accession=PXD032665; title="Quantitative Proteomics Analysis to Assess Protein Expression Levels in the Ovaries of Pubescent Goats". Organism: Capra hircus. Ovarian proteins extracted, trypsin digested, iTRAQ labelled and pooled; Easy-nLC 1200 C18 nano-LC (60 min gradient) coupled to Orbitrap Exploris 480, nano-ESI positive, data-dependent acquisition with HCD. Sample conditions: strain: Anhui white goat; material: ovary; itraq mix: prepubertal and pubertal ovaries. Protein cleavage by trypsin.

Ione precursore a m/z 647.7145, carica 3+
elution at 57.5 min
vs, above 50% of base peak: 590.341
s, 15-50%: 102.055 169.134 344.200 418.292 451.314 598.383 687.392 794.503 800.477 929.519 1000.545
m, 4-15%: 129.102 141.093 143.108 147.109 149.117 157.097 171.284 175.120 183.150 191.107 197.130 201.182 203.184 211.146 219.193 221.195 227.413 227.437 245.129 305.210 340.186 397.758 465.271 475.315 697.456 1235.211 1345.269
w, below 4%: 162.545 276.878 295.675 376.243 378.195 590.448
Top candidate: [+304.2054]-LGDPLEAFPVFK[+304.2054]
Chance of being right: 99%
Modifications: an iTRAQ 8-plex tag on the N-terminus and an iTRAQ 8-plex tag on K12; Monoisotopic mass: 1940.1233 Da; Error: -0.8 ppm; Intensity explained: 58%; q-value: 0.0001; Residues the ladder does not order: A7-F8
Ions assigned: 451.314 y1 | 598.383 y2 | 697.456 y3 | 794.503 y4 | 397.758 y4²⁺ | 418.292 b1 | 475.315 b2 | 590.341 b3 | 687.392 b4 | 800.477 b5 | 929.519 b6 | 245.129 int FP | 340.186 int PLE | 102.055 immonium E | 305.210 tag ion